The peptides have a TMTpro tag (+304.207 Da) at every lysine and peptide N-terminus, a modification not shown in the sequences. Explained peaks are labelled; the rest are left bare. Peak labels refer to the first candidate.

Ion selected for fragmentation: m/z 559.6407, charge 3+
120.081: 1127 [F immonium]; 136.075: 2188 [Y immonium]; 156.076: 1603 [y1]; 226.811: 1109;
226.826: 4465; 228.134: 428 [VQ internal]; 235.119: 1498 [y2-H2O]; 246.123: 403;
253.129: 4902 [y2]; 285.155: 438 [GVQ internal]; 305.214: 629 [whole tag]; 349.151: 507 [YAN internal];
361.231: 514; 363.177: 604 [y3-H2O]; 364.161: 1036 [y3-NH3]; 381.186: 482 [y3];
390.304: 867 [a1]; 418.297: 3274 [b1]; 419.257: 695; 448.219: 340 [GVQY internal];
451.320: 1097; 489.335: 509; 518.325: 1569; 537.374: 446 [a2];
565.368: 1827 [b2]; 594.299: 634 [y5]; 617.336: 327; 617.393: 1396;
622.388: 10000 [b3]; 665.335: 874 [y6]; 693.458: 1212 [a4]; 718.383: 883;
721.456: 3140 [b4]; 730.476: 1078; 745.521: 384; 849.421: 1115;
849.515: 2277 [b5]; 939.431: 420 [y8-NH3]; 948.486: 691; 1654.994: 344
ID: LFGVQYANVQPH (99%)
Mods: only the fixed ones | Chemical formula: C72[13C]7H118N18[15N]2O20 | Calculated monoisotopic mass: 1675.9007 Da | Error: -0.2 ppm | Explained intensity: 71% | Bonds covered: 10 of 11 | Precursor neutral mass: 1675.900 Da | Peptide ends: one end was not made by the enzyme | Order taken from the database: N8-V9

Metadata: Peptides were produced with trypsin as the protease. Spectra were acquired on Orbitrap Fusion Lumos.